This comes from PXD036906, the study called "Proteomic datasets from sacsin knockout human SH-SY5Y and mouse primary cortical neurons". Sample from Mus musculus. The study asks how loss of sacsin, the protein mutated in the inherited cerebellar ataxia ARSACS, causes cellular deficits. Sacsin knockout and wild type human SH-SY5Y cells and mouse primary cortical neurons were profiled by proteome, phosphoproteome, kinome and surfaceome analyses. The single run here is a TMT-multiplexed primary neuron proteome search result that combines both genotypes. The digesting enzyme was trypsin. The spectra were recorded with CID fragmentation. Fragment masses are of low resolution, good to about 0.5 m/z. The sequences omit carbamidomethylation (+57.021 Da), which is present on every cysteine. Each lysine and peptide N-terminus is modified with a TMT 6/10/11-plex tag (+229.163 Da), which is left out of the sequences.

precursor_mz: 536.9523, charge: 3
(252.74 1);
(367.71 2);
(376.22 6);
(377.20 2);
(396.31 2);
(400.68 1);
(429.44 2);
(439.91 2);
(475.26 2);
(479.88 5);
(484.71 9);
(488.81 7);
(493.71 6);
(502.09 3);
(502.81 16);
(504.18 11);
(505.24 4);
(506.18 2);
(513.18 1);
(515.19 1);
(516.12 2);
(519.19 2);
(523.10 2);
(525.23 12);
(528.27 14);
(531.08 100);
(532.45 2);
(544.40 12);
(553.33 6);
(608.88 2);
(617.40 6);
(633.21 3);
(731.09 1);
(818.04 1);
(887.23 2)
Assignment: MNGQASGTEQK [0.99]
Formula: C60[13C]8H115N17[15N]2O23S
Precursor error: +0.5 ppm
Explained intensity: 64%
Bonds covered: 4 of 10
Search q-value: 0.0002
From protein: Protein AF1q (Mllt11, P97783)
Protein positions: 49-59
Precursor neutral mass: 1607.835 Da
Order taken from the database: M1-A5, S6-T8
Annotation: 531.08 (prec-H2O+++) | 544.40 (b9-H2O++) | 504.18 (y2 or a3) | 488.81 (b8++) | 376.22 (y1) | 553.33 (b9++) | 617.40 (b10++) | 479.88 (b8-H2O++) | 633.21 (y3) | 439.91 (y6++) | 377.20 (y1 13C)